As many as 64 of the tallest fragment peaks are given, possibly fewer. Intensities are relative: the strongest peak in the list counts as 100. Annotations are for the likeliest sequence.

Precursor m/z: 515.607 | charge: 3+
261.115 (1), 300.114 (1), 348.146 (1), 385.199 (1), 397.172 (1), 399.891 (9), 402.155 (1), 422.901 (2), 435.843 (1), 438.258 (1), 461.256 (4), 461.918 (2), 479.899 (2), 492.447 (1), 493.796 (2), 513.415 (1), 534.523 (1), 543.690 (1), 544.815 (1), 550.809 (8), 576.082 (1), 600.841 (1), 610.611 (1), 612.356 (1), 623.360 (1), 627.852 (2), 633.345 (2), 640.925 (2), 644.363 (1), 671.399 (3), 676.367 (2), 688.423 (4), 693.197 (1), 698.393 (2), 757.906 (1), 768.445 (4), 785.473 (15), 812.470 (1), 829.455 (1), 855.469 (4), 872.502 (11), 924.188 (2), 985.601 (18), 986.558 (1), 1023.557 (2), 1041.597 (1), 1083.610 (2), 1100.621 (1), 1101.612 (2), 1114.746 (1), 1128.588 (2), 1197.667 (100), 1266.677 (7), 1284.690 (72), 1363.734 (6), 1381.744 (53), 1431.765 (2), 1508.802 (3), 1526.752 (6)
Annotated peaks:
- 688.423: y5+
- 785.473: y6+
- 872.502: y7+
- 985.601: y8+
- 1100.621: y9+
- 550.809: y9++
- 1197.667: y10+
- 399.891: y10+++
- 1284.690: y11+
- 1381.744: y12+
- 261.115: b2+
- 348.146: b3+
- 461.256: y3-NH3+
- 671.399: y5-NH3+
- 768.445: y6-NH3+
- 855.469: y7-NH3+
- 1266.677: y11-H2O+
- 1363.734: y12-H2O+
- 300.114: int SPD
- 397.172: int PSPD
Peptide candidates:
1) YPSPDISPPIFRR, probability 0.99
Matched intensity: 83%; Bond coverage: 8 of 12; From protein: Src-like-adapter (SLA, Q13239); Location: 33-45; Order taken from the database: P9-R13

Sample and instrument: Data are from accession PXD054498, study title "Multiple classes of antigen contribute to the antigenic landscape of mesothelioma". The sample was taken from Homo sapiens. The peptides were analyzed without enzymatic digestion. What were the spectra measured on? Bruker Daltonics timsTOF series.